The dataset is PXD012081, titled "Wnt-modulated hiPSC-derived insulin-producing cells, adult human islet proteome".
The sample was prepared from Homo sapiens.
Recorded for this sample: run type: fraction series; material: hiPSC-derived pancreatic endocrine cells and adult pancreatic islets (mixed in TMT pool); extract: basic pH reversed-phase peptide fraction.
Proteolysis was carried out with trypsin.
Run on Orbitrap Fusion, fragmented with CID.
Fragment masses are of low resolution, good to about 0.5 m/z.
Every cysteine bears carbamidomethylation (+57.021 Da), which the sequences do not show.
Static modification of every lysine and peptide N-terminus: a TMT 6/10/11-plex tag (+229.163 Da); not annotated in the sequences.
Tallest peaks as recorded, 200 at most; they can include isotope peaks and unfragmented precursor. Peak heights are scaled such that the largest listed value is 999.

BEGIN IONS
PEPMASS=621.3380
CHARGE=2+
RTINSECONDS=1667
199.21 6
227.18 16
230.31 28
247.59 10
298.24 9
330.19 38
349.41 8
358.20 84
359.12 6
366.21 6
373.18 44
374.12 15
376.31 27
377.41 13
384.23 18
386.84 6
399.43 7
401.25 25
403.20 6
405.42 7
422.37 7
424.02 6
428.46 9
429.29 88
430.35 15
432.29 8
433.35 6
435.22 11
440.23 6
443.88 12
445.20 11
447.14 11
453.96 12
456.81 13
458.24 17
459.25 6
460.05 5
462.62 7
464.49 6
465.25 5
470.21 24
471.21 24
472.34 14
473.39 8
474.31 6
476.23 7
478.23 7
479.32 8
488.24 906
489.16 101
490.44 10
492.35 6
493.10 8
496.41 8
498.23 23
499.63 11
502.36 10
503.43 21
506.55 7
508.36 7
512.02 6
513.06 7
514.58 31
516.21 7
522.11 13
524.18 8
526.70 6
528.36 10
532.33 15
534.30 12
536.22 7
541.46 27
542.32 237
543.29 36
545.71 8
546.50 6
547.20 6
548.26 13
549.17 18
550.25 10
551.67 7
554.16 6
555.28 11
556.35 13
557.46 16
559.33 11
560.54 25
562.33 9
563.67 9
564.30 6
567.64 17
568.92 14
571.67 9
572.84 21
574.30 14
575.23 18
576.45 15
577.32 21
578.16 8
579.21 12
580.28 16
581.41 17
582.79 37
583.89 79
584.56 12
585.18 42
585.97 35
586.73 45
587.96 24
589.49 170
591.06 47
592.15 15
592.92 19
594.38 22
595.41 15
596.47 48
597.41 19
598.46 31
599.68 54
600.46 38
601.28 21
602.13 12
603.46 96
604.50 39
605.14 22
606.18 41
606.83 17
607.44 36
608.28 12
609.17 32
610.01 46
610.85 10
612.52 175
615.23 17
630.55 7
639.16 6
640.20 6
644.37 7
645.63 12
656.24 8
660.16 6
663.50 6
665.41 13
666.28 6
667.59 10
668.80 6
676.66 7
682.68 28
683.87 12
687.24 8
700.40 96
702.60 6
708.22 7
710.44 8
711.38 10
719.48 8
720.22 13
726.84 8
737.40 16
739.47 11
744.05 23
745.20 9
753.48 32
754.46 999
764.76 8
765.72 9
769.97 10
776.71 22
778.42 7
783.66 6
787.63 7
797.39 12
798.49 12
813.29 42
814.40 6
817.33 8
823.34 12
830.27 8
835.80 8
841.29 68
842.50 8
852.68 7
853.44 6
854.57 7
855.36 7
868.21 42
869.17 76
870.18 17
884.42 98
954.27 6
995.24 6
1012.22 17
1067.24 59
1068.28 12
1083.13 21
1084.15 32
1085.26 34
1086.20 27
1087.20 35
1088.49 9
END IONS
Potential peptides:
#1 QALPDSPER (prob. 99%)
Modified residues: only the fixed ones | Explained intensity: 52% | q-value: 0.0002 | Neutral mass: 1240.661 Da | Stretches of unproven order: P7-R9
Matched peaks:
  330.19 a(1)
  358.20 b(1)
  359.12 b(1) 13C
  429.29 b(2)
  430.35 b(2) 13C
  470.21 y(4)-H2O
  471.21 y(4)-NH3
  488.24 y(4)
  489.16 y(4) 13C
  542.32 b(3)
  543.29 b(3) 13C
  585.18 y(5)-H2O
  603.46 y(5)
  604.50 y(5) 13C
  612.52 precursor-H2O^2
  700.40 y(6)
  754.46 b(5)
  841.29 b(6)
  884.42 y(8)